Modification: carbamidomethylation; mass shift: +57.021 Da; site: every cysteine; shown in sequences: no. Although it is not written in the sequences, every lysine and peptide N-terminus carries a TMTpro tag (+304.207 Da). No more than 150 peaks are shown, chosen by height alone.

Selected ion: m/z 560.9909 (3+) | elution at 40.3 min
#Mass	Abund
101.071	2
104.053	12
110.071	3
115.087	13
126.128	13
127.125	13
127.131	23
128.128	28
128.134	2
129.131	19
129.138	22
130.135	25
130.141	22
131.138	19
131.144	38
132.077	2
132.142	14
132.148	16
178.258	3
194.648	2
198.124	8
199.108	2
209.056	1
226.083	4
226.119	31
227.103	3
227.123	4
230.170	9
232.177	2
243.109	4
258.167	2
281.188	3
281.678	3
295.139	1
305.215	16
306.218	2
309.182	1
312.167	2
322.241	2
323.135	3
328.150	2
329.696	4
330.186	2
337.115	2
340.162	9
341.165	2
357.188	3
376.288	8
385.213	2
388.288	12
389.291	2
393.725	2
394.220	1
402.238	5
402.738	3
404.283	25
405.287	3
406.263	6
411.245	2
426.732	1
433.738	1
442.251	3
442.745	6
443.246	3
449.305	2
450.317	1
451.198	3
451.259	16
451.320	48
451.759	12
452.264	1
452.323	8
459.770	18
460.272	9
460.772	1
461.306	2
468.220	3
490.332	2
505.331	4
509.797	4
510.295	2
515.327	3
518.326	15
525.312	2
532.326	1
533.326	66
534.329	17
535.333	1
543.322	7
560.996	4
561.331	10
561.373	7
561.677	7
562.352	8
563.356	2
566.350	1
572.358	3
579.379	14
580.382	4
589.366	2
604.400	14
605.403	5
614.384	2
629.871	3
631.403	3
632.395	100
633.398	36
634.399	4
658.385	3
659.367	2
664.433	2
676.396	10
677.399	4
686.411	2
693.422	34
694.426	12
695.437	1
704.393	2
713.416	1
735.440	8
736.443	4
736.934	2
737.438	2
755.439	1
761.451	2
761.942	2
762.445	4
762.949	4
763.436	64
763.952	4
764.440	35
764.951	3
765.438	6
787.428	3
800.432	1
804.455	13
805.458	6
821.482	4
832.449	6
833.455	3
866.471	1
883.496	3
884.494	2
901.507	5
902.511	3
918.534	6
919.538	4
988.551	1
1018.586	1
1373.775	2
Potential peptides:
- VEVMPQNQK (prob. 99%)
Mods: only the fixed ones | Monoisotopic mass: 1679.9526 Da | Precursor mass error: -1.0 ppm | Cleavages seen: 8 of 8 | Order not shown by the fragments: none
Fragment ions:
451.320 y1 +K
579.379 y2 +Q
693.422 y3 +N
821.482 y4 +Q
411.245 y4++
918.534 y5 +P
459.770 y5++
404.283 b1 +V
533.326 b2 +E
632.395 b3 +V
763.436 b4 +M
988.551 b6 +PQ
561.373 y2-H2O
281.678 y2-NH3++
676.396 y3-NH3
804.455 y4-NH3
901.507 y5-NH3
451.259 y5-NH3++
614.384 b3-H2O
376.288 a1
505.331 a2
604.400 a3
735.440 a4
560.996 prec+++
198.124 internal PQ-CO
226.119 internal PQ
243.109 internal QN
340.162 internal PQN
468.220 internal PQNQ
101.071 immonium Q
104.053 immonium M
305.215 intact tag
126.128 reporter
127.125 reporter
127.131 reporter
128.128 reporter
128.134 reporter
129.131 reporter
129.138 reporter
130.135 reporter
130.141 reporter
131.138 reporter
131.144 reporter
132.142 reporter
132.148 reporter
227.123 internal PQ M+1
306.218 intact tag M+1
341.165 internal PQN M+1
405.287 b1 M+1
451.759 y5-NH3++ M+1
452.264 y5-NH3++ M+2
452.323 y1 M+1
460.272 y5++ M+1
460.772 y5++ M+2
534.329 b2 M+1
535.333 b2 M+2
580.382 y2 M+1
605.403 a3 M+1
633.398 b3 M+1
634.399 b3 M+2
677.399 y3-NH3 M+1
694.426 y3 M+1
736.443 a4 M+1
764.440 b4 M+1
765.438 b4 M+2
805.458 y4-NH3 M+1
902.511 y5-NH3 M+1
919.538 y5 M+1

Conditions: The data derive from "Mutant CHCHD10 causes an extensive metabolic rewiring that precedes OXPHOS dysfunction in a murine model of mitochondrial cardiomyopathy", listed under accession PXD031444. Sample origin: Mus musculus. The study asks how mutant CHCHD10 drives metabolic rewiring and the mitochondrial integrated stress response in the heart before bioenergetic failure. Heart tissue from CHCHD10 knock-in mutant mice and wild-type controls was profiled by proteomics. Sample details: material: heart. Digestion of the proteins employed trypsin. Fragmentation was carried out by HCD, with Orbitrap Fusion Lumos as the instrument.